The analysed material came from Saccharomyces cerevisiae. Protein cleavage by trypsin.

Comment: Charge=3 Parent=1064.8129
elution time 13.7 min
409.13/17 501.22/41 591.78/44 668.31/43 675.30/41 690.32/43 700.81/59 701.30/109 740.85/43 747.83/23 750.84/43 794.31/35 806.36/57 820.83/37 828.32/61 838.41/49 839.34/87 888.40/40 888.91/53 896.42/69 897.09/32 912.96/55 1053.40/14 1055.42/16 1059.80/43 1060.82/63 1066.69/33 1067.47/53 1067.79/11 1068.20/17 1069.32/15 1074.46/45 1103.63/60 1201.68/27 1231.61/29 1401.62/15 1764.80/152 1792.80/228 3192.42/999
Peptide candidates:
#1 VSPNHENAVESNAQESVPTFEEEQYETK (60%)
#2 other (40%)
Observed mass: 3191.417 Da
Labelled peaks: [(675.30, "b13++"), (700.81, "y11++"), (1764.80, "a17"), (1792.80, "b17"), (3192.42, "parent")]